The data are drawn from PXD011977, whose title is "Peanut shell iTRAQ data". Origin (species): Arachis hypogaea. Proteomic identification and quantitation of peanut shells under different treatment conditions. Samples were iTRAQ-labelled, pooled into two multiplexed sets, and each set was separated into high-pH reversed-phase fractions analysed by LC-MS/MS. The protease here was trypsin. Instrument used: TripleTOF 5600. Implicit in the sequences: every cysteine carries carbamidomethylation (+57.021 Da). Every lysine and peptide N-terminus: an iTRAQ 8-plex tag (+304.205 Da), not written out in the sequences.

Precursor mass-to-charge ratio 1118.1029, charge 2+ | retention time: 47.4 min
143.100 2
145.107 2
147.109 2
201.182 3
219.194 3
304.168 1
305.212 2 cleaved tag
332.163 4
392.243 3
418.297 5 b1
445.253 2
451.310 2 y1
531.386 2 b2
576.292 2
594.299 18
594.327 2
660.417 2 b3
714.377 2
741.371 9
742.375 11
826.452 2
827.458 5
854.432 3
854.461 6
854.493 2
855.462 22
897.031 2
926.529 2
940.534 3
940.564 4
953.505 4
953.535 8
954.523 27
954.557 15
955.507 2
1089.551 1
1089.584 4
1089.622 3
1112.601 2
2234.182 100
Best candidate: LIEEYEGGLEEFAK (90%)
Elemental formula: C88[13C]14H159N21[15N]2O32
Calculated monoisotopic mass: 2234.1932 Da
Error: -0.9 ppm
Intensity explained: 5%
Backbone bonds with an ion: 4 of 13
Precursor neutral mass: 2234.191 Da